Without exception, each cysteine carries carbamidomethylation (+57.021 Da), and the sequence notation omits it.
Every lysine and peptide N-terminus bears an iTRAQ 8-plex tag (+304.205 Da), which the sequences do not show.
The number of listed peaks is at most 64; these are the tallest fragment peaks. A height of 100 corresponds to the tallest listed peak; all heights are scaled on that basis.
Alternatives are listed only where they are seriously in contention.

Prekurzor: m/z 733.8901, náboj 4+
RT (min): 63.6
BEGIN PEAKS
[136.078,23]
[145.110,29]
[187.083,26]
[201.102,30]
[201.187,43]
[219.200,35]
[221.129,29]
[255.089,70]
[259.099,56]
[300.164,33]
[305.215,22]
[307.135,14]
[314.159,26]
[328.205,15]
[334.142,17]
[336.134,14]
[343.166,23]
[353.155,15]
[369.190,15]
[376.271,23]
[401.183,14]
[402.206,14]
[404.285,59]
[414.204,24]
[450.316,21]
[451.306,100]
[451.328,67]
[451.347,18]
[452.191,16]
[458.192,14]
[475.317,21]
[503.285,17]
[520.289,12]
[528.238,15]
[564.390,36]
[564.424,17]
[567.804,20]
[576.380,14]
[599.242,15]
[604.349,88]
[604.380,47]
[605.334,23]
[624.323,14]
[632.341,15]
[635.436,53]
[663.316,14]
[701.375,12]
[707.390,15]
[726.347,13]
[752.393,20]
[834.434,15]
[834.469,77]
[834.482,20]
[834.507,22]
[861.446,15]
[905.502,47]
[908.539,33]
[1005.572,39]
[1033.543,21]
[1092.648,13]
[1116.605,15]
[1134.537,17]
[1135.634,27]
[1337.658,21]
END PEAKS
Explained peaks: 635.44 [y3], 908.54 [y6], 1005.57 [y7], 404.29 [b1], 475.32 [b2], 604.35 [b3], 834.47 [b5], 905.50 [b6], 834.48 [y5-NH3], 1116.61 [b8-H2O], 503.29 [internal EILF]
Interpretation: VAEMVAQTFGEILFSPGSEALK
ID confidence: 90%
Modified residues: only the fixed ones | Molecular formula: C119[13C]14H214N30[15N]2O39S | Precursor error: -19.2 ppm | Intensity explained: 26% | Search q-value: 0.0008

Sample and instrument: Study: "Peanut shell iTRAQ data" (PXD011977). The sample under study is from Arachis hypogaea. Recorded for this sample: run type: fraction series; material: shell; extract: high-pH reversed-phase peptide fraction; itraq channels: mixed treatment conditions. Protease used: trypsin. For these measurements the instrument was TripleTOF 5600.